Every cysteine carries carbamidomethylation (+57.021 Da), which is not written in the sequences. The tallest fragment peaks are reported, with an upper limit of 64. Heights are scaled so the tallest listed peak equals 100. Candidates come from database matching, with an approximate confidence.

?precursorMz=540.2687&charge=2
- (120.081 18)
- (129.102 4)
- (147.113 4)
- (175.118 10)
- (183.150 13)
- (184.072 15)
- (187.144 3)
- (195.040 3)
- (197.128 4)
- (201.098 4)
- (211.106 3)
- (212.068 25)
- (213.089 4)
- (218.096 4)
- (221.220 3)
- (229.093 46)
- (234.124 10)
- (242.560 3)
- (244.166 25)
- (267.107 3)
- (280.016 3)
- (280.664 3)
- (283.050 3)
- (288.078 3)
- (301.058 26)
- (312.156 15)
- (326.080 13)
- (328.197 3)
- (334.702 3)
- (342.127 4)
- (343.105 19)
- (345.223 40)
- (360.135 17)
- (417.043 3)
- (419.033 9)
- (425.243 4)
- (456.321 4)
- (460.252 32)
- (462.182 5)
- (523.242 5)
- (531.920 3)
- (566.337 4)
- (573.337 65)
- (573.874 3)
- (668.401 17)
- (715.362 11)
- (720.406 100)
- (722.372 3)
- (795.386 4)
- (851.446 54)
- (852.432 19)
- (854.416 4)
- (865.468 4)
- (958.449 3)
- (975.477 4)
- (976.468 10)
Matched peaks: {"175.118": "y1", "345.223": "y3", "460.252": "y4", "573.337": "y5", "720.406": "y6", "851.446": "y7", "229.093": "b2", "360.135": "b3", "328.197": "y3-NH3", "212.068": "b2-NH3", "342.127": "b3-H2O", "343.105": "b3-NH3", "201.098": "a2", "120.081": "imm F"}
Possible sequences:
* NNMFLDGLR [very strong, 99%]
Modified residues: none
Chemical formula: C46H74N14O14S
Calculated mass: 1078.5230 Da
From protein: Uncharacterized protein LOC113495007 (LOC113495007, A0A7E5VM61)
Residues: 110-118
Organism: Trichoplusia ni

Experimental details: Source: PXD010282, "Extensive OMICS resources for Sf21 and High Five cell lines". The study's record names Spodoptera frugiperda and Trichoplusia ni. Sample conditions: strain: High Five; material: cells; extract: tryptic peptides, high pH reversed-phase prefractionated; method: MaxQuant Andromeda peak list, HCD FTMS. Digest: trypsin. The peak lists were processed by MaxQuant, which moves fragments of known charge to their 1+ m/z.